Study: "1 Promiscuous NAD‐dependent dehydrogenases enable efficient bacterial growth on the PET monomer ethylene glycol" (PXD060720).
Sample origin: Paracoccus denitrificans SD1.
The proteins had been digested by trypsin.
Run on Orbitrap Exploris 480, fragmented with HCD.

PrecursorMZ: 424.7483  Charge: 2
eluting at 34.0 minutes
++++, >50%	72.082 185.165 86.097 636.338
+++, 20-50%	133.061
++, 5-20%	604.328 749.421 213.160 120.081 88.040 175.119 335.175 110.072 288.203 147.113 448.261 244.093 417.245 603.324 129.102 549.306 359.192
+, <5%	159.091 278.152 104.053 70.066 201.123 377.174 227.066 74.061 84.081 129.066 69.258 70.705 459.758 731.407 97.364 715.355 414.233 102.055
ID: VLSTLGMK
Confidence in the match: 99%
Mods: none
Elemental formula: C37H69N9O11S
Precursor error: -2.0 ppm
Share of listed intensity explained: 69%
Cleavages seen: 7 of 7
Source protein: Protein translocase subunit SecA (secA, A1B592)
Location: 601-608
Taxon: Paracoccus denitrificans
Fragment matches:
immonium V	72.082
immonium T	74.061
immonium K-NH3	84.081
immonium L/I	86.097
immonium M	104.053
y1-H2O	129.102
y1	147.113
a2	185.165
int(LS)	201.123
b2	213.160
y2	278.152
y3	335.175
int(STLG)	359.192
y4	448.261
y5	549.306
y6	636.338
y7-H2O	731.407
y7	749.421